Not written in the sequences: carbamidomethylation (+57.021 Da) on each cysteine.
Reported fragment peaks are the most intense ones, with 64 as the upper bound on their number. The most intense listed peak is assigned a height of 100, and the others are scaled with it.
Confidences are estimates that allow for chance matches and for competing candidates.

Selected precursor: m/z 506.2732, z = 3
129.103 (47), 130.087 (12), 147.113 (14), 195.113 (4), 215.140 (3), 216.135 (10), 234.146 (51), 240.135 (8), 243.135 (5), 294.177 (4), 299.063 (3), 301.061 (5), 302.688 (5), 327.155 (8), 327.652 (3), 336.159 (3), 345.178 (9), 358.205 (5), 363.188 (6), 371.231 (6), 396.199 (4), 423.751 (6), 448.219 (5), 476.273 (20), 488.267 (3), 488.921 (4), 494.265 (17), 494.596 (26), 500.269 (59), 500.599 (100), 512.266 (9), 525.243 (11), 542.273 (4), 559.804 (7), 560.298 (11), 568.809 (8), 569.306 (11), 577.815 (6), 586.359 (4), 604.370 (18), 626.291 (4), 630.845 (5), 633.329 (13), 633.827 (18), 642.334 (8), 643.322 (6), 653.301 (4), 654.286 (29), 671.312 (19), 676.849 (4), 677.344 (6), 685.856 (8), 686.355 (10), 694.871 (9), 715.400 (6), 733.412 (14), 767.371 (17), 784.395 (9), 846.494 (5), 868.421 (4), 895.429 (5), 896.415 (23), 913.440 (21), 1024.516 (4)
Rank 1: QQREELEKLESK (secure, 99%)
Modified residues: none
Precursor mass error: +5.6 ppm
Matched intensity: 87%
Bonds covered: 10 of 11
Protein match: Kinesin-like protein KIF16B (KIF16B, Q96L93)
Protein positions: 601-612
Order not fixed by the main ion series: R3-E4
Interpreted peaks: 129.103 is y1-18, 130.087 is y1-17, 147.113 is y1, 215.140 is internal EL-28, 216.135 is y2-18, 234.146 is y2, 243.135 is internal EL, 294.177 is y5-17^2, 302.688 is y5^2, 327.155 is b5-18^2, 336.159 is b5^2, 345.178 is y3-18, 358.205 is y6-18^2, 363.188 is y3, 371.231 is internal LEK, 396.199 is b3-17, 423.751 is y7^2, 448.219 is b7-18^2, 476.273 is y4, 500.269 is prec-18^3, 500.599 is prec-17^3, 512.266 is b8-18^2, 525.243 is b4-17, 542.273 is b4, 568.809 is b9-18^2, 569.306 is b9-17^2, 577.815 is b9^2, 586.359 is y5-18, 604.370 is y5, 630.845 is y10^2, 633.329 is b10-18^2, 633.827 is b10-17^2, 642.334 is b10^2, 643.322 is a5, 653.301 is b5-18, 654.286 is b5-17, 671.312 is b5, 676.849 is b11-18^2, 677.344 is b11-17^2, 685.856 is b11^2, 686.355 is y11-17^2, 694.871 is y11^2, 715.400 is y6-18, 733.412 is y6, 767.371 is b6-17, 784.395 is b6, 846.494 is y7, 895.429 is b7-18, 896.415 is b7-17, 913.440 is b7, 1024.516 is b8-17

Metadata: Source organism: Homo sapiens. enzyme=trypsin. Fragmentation mode: HCD.